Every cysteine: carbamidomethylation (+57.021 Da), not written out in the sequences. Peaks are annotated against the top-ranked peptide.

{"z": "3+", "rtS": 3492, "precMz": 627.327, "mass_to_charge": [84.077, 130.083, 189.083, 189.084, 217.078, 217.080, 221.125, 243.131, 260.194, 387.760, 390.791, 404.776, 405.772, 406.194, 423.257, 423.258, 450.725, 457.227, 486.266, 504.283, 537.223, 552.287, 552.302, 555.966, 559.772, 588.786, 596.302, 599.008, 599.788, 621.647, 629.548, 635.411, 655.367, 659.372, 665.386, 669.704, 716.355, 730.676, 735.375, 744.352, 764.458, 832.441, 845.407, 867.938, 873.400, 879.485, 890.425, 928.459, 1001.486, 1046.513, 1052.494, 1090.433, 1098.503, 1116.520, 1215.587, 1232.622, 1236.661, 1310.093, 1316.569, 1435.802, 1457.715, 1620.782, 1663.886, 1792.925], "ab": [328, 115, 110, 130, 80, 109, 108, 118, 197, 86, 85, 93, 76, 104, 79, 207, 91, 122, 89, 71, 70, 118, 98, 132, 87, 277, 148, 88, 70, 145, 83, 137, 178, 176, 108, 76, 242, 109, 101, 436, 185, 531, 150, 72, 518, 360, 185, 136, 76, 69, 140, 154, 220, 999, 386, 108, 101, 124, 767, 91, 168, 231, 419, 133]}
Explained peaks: 189.084 a2, 217.080 b2, 260.194 y2, 406.194 int LEY, 423.258 y3, 457.227 int DVLE, 486.266 b4, 504.283 y8²⁺, 552.302 y4, 599.788 b10-NH3²⁺, 621.647 p-NH3³⁺, 665.386 y5, 716.355 a6, 744.352 b6, 764.458 y6, 832.441 y13²⁺, 873.400 b7, 879.485 y7, 1001.486 b8, 1098.503 b9-H2O, 1116.520 b9, 1215.587 b10, 1457.715 b12, 1620.782 b13, 1663.886 y13, 1792.925 y14
Suggested sequence: SELREEEKDVLEYIK
Estimated confidence: 0.99
Other possibilities: none close
Modifications: none
Calculated mass: 1878.9575 Da
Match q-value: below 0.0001
From protein: Acyl-CoA dehydrogenase (CSP5_1741, A0A1N5WD17)
Residues: 2-16
Organism: Cuniculiplasma divulgatum
Neutral mass: 1878.959 Da
Order taken from the database: L3-R4, I14-K15

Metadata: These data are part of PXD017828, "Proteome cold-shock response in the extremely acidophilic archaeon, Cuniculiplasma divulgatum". The sample material stems from Cuniculiplasma divulgatum. Protease for the digest: trypsin.